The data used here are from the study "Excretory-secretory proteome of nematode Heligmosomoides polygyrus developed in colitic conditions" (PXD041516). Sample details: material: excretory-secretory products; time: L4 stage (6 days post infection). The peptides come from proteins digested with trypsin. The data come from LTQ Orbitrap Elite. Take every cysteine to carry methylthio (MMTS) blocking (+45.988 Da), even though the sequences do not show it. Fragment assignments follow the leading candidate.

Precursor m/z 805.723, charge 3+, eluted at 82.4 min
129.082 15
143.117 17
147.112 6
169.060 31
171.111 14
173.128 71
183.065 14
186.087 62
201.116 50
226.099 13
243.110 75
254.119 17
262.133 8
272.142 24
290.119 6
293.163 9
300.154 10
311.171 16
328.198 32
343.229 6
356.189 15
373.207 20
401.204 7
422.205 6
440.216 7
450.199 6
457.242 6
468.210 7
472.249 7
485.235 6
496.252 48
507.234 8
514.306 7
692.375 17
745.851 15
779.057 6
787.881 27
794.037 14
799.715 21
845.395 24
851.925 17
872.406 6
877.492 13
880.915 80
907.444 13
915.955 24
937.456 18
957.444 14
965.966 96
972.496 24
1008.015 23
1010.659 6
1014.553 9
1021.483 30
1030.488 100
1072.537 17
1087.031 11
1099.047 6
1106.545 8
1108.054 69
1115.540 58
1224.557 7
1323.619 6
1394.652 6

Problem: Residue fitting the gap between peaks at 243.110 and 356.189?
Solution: The spacing of 113.079 matches leucine or isoleucine (L/I), whose residue mass is 113.084.

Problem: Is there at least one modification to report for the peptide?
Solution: No modification to report.

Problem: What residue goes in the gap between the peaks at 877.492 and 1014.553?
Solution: Delta = 137.061; match: histidine (H) (residue mass 137.059).

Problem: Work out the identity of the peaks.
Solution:
147.11  y1+ +K
496.25  y4+ +PHD
692.38  y6+ +PV
877.49  y8+ +GK
1014.55  y9+ +H
787.88  y13++
845.40  y14++ +D
880.92  y15++ +A
937.46  y16++ +I
965.97  y17++ +G
1030.49  y18++ +E
1087.03  y19++ +I
1115.54  y20++ +G
186.09  b2+ +GQ
243.11  b3+ +G
356.19  b4+ +I
485.24  b5+ +E
872.41  y15-NH3++
957.44  y17-NH3++
1021.48  y18-H2O++
1106.55  y20-H2O++
169.06  b2-NH3+
468.21  b5-NH3+
328.20  a4+
457.24  a5+
799.72  precursor-H2O+++
300.15  internal GIE

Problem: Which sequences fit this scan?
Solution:
  GQGIEGIADMENWHGKPVPHDK, probability 99%